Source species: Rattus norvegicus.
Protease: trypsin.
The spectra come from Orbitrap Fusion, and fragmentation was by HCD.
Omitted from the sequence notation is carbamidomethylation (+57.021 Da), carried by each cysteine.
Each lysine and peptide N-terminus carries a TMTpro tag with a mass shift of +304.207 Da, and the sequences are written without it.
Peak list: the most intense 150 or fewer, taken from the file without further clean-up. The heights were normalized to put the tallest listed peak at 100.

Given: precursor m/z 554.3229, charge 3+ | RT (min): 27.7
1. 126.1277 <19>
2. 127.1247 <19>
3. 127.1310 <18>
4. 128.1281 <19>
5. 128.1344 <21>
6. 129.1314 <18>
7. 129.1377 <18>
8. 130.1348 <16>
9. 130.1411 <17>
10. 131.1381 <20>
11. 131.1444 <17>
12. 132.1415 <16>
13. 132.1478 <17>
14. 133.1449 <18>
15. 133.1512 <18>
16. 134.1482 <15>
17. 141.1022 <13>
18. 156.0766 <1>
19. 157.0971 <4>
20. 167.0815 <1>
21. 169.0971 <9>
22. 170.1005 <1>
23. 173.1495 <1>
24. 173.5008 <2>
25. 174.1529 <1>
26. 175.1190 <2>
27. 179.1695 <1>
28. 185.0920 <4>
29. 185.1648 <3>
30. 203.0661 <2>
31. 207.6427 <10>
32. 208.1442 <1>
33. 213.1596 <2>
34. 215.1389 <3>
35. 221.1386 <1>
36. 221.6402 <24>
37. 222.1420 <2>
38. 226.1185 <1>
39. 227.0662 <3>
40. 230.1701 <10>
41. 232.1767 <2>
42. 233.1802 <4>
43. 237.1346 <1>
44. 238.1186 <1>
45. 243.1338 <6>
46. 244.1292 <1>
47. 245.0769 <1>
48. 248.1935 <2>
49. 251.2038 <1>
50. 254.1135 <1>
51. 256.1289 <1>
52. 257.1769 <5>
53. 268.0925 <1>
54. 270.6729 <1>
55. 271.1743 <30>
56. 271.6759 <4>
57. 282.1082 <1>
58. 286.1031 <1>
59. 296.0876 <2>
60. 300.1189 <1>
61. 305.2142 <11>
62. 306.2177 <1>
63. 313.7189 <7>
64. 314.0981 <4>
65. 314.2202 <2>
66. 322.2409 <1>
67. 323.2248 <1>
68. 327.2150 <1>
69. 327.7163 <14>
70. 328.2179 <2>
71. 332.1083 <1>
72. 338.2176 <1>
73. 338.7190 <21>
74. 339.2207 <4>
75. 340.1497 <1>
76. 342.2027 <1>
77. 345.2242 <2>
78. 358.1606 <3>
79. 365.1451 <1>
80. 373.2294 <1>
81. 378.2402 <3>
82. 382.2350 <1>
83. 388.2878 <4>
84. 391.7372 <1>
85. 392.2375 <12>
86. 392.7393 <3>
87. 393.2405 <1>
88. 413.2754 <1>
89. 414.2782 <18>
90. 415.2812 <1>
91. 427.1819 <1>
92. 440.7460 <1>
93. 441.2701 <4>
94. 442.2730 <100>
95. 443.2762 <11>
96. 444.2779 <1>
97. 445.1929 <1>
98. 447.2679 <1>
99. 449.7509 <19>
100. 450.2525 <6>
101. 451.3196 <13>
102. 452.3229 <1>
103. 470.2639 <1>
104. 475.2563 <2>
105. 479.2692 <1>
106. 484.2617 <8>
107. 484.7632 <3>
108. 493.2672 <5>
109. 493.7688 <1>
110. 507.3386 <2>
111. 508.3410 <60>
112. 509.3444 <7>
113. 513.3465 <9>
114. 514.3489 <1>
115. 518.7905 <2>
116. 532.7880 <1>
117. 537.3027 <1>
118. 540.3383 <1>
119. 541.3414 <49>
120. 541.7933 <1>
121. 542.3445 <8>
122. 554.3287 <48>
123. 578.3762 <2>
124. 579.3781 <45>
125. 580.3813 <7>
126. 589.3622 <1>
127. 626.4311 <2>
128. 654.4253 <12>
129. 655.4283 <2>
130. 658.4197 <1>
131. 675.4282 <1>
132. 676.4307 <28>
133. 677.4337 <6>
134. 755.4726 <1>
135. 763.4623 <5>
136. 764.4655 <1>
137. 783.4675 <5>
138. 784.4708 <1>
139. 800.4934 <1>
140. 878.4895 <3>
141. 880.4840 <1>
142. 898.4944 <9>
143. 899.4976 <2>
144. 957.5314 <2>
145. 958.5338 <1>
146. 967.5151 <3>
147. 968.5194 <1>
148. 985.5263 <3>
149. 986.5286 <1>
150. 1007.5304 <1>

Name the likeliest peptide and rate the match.
HVLEDSPAGK
Conf.: near certain

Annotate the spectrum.
126.1277 tag reporter | 127.1247 tag reporter | 127.1310 tag reporter | 128.1281 tag reporter | 128.1344 tag reporter | 129.1314 tag reporter | 129.1377 tag reporter | 130.1348 tag reporter | 130.1411 tag reporter | 131.1381 tag reporter | 131.1444 tag reporter | 132.1415 tag reporter | 132.1478 tag reporter | 133.1449 tag reporter | 133.1512 tag reporter | 134.1482 tag reporter | 141.1022 int(PA-CO) | 157.0971 int(SP-CO) | 167.0815 int(SP-H2O) | 169.0971 int(PA) | 170.1005 int(PA) M+1 | 185.0920 int(SP) | 185.1648 int(VL-CO) | 203.0661 int(DS) | 213.1596 int(VL) | 215.1389 int(LE-CO) | 221.6402 b1^2 | 222.1420 b1^2 M+1 | 226.1185 int(PAG) | 227.0662 int(ED-H2O) | 238.1186 int(SPA-H2O) | 243.1338 int(LE) | 245.0769 int(ED) | 256.1289 int(SPA) | 271.1743 b2^2 | 271.6759 b2^2 M+1 | 282.1082 int(DSP-H2O) | 300.1189 int(DSP) | 305.2142 cleaved tag | 306.2177 cleaved tag M+1 | 314.0981 int(EDS-H2O) | 327.7163 b3^2 | 328.2179 b3^2 M+1 | 332.1083 int(EDS) | 338.7190 y4^2 | 339.2207 y4^2 M+1 | 340.1497 int(LED-H2O) | 342.2027 int(VLE) | 358.1606 int(LED) | 373.2294 y5-H2O^2 | 382.2350 y5^2 | 392.2375 b4^2 | 392.7393 b4^2 M+1 | 393.2405 b4^2 M+2 | 414.2782 a1 | 415.2812 a1 M+1 | 440.7460 b5-H2O^2 | 442.2730 b1 | 443.2762 b1 M+1 | 444.2779 b1 M+2 | 445.1929 int(LEDS) | 449.7509 b5^2 | 450.2525 b5^2 M+1 | 451.3196 y1 | 452.3229 y1 M+1 | 484.2617 b6-H2O^2 | 484.7632 b6-H2O^2 M+1 | 493.2672 b6^2 | 493.7688 b6^2 M+1 | 508.3410 y2 | 509.3444 y2 M+1 | 513.3465 a2 | 514.3489 a2 M+1 | 532.7880 b7-H2O^2 | 541.3414 b2 | 541.7933 b7^2 | 542.3445 b2 M+1 | 579.3781 y3 | 580.3813 y3 M+1 | 626.4311 a3 | 654.4253 b3 | 655.4283 b3 M+1 | 658.4197 y4-H2O | 676.4307 y4 | 677.4337 y4 M+1 | 755.4726 a4 | 763.4623 y5 | 764.4655 y5 M+1 | 783.4675 b4 | 784.4708 b4 M+1 | 878.4895 y6 | 880.4840 b5-H2O | 898.4944 b5 | 899.4976 b5 M+1 | 957.5314 a6 | 958.5338 a6 M+1 | 967.5151 b6-H2O | 968.5194 b6-H2O M+1 | 985.5263 b6 | 986.5286 b6 M+1 | 1007.5304 y7

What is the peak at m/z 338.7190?
The annotation at m/z 338.7190 is y4^2, which stands for the last 4 residues (PAGK), charge 2+.

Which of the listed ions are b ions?
b1, b2, b3, b4, b5, b6 and b7.

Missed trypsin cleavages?
None.

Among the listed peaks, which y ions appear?
y1, y2, y3, y4, y5, y6 and y7.